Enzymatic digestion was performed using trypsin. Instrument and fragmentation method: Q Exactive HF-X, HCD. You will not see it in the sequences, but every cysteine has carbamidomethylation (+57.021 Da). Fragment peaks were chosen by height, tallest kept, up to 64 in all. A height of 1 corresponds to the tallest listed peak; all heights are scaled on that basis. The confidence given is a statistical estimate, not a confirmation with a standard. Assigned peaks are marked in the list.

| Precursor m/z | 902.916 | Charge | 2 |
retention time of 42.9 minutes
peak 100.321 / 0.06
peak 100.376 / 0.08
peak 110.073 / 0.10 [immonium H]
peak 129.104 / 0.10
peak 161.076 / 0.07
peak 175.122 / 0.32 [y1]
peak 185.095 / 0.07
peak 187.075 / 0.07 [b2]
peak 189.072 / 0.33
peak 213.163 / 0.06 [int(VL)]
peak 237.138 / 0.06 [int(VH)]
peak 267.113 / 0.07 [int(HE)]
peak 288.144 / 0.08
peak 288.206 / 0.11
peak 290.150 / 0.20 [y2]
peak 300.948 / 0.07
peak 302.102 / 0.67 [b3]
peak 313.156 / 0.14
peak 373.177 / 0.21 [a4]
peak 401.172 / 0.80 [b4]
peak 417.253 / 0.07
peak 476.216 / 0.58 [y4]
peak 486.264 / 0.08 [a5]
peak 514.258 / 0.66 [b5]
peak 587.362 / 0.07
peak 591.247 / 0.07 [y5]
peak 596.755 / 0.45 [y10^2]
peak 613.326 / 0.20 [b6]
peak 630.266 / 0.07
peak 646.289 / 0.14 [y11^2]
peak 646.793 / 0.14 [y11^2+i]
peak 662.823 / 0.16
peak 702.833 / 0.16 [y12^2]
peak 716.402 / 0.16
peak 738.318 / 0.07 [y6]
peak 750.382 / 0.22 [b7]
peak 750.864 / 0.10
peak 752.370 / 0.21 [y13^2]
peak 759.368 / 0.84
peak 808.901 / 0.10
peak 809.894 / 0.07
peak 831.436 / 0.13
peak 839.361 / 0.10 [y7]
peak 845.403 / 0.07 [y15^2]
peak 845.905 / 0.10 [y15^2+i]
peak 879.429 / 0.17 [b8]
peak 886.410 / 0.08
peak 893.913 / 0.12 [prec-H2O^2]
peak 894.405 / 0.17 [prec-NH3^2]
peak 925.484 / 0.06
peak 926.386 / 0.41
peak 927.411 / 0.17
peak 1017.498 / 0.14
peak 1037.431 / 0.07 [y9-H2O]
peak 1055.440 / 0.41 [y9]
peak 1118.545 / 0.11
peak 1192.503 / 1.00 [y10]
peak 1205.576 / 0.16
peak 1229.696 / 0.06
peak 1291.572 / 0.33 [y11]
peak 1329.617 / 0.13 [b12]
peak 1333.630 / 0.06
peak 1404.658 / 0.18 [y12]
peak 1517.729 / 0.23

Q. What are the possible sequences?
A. {"DADVLVHESTFDGEDR": "secure, 99%"}

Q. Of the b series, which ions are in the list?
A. b2, b3, b4, b5, b6, b7, b8 and b12.

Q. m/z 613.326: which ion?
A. The signal at m/z 613.326 is annotated b6: the first 6 residues (DADVLV), charge 1+.